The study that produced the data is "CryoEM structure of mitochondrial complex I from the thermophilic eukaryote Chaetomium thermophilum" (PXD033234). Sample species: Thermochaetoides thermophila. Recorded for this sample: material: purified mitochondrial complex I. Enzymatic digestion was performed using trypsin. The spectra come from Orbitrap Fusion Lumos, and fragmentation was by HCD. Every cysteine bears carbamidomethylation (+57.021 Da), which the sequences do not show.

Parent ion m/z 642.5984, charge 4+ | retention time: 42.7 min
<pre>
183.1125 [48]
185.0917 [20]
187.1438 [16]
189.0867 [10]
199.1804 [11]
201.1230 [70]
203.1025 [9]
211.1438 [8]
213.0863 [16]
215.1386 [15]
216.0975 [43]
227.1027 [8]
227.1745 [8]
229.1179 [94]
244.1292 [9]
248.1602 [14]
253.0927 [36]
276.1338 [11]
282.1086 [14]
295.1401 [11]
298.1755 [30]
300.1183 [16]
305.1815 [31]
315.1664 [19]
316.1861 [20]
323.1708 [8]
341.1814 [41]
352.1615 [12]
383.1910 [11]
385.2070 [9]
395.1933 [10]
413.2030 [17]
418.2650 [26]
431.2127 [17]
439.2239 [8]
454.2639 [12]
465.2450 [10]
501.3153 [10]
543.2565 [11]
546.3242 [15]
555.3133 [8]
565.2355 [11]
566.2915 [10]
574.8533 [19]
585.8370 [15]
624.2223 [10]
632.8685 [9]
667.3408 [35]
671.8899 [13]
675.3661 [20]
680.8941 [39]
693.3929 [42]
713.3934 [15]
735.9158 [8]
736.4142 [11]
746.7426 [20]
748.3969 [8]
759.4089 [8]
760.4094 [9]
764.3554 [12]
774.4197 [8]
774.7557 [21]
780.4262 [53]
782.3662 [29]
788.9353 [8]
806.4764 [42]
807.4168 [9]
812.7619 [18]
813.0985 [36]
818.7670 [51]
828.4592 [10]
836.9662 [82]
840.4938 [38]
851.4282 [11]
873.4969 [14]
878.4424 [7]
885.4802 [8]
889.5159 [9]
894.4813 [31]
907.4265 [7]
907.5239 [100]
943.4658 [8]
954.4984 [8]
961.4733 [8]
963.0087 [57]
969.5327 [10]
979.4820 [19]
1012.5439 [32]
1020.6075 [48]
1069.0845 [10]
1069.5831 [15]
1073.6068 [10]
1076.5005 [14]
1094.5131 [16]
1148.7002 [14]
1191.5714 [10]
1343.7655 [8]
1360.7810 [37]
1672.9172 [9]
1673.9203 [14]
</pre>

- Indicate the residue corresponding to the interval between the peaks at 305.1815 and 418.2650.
  gap=113.0835; residue=leucine or isoleucine (L/I); residue mass=113.0841

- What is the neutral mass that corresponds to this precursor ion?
  First m/z − 1.00728, then × 4: 2566.364 Da.

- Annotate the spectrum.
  {"185.0917": "internal PS", "187.1438": "internal TL-CO", "201.1230": "a2", "203.1025": "internal TT", "213.0863": "internal DP", "215.1386": "internal TL", "216.0975": "internal SQ", "229.1179": "b2", "244.1292": "internal DK", "248.1602": "y2", "253.0927": "internal HD", "276.1338": "internal FQ", "282.1086": "internal DPS-H2O", "298.1755": "internal TTL-H2O", "300.1183": "internal DPS", "305.1815": "y3", "316.1861": "internal TTL", "341.1814": "internal PDK", "352.1615": "internal VHD", "413.2030": "b4-H2O", "418.2650": "y4", "431.2127": "b4", "439.2239": "b8-H2O++", "454.2639": "y8++", "465.2450": "internal LVHD", "546.3242": "y5", "555.3133": "internal PDKLT", "574.8533": "y10++", "671.8899": "y12-H2O++", "675.3661": "y18+++", "680.8941": "y12++", "693.3929": "y6", "735.9158": "y13-H2O++", "736.4142": "y13-NH3++", "746.7426": "y20+++", "780.4262": "b7", "806.4764": "y7", "818.7670": "y22+++", "828.4592": "y15-NH3++", "836.9662": "y15++", "885.4802": "y16-H2O++", "889.5159": "y8-H2O", "894.4813": "y16++", "907.5239": "y8", "954.4984": "y17-NH3++", "963.0087": "y17++", "1012.5439": "y18++", "1020.6075": "y9", "1069.0845": "y19++", "1069.5831": "y19++ 13C", "1148.7002": "y10", "1343.7655": "y12-NH3", "1360.7810": "y12", "1672.9172": "y15", "1673.9203": "y15 13C"}

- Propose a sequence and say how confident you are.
  LDTTLVHDPSQPDKLTLFQLGTK
Reliability: near certain

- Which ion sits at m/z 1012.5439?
  m/z: 1012.5439 | Ion: y18++ | Description: the last 18 residues (VHDPSQPDKLTLFQLGTK), charge 2+

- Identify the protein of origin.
  Acetyl-CoA hydrolase (CTHT_0015140, G0S1X1, Chaetomium thermophilum), residues 1274 to 1296.

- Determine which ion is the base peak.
  mz=907.5239; ion=y8; description=the last 8 residues (TLFQLGTK), charge 1+